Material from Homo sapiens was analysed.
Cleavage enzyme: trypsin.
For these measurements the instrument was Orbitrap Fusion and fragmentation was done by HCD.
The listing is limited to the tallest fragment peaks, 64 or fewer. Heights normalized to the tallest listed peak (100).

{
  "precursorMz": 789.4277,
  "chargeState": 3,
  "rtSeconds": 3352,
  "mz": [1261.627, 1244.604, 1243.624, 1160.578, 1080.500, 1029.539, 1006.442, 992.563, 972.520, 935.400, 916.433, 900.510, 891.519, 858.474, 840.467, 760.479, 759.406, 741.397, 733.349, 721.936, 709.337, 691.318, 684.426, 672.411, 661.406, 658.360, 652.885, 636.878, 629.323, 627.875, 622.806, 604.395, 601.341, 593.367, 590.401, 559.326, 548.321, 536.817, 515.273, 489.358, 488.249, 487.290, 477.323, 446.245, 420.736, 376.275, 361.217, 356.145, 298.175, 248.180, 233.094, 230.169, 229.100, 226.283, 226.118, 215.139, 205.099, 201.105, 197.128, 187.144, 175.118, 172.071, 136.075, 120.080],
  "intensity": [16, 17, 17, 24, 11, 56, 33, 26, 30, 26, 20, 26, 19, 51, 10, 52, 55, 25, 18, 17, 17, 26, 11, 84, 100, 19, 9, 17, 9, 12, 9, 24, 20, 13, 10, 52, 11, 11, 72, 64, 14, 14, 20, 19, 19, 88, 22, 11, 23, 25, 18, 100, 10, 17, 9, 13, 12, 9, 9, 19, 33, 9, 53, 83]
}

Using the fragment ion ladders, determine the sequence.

Taking the precursor at m/z 789.4277 with its charge of 3+, we get a neutral mass of 2365.261 Da.

With water plus a proton (19.018) as the starting point, the y ladder from the C-terminus reads:
y1 376.275: +357.257 = K(+229.16)
y2 489.358: +113.083 = L/I
y4 661.406: +172.048 = a gap that could be D + G
y5 760.479: +99.073 = V
y6 891.519: +131.040 = M
y7 992.563: +101.044 = T
Last y ion to MH+: 1373.71 = a gap that this step does not resolve

With a proton (1.007) as the starting point, the b ladder from the N-terminus reads:
b2 488.249: +487.242 = maybe E + E, after taking off the terminal +229.16
b3 601.341: +113.092 = L/I
b4 658.360: +57.019 = G
b5 759.406: +101.046 = T
b6 858.474: +99.068 = V
b7 972.520: +114.046 = N
b8 1029.539: +57.019 = G
b9 1160.578: +131.039 = M
b10 1261.627: +101.049 = T

The complement of y 992.563 lies 113.09 from b 1261.627: L/I

Putting the steps together: [487.242 Da]LGTVNGMTLTMV[172.048 Da]LK(+229.16). This is not a full sequence. L = Leu or Ile.

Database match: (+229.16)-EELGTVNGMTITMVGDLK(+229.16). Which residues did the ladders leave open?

487.242: (+229.16)-EE, 487.248 by calculation
172.048: GD, 172.048 by calculation
Its calculated mass is 2365.264 Da, and the precursor gives 2365.261.

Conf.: very strong, 99%
What each peak is:
172.071 → internal-NG
187.144 → internal-TI-28
197.128 → internal-TI-18
205.099 → internal-MT-28
215.139 → internal-TI
230.169 → tag ion
233.094 → internal-MT
376.275 → y1
488.249 → b2
489.358 → y2
601.341 → b3
658.360 → b4
661.406 → y4
741.397 → b5-18
759.406 → b5
760.479 → y5
840.467 → b6-18
858.474 → b6
891.519 → y6
972.520 → b7
992.563 → y7
1029.539 → b8
1160.578 → b9
1243.624 → b10-18
1244.604 → b10-17
1261.627 → b10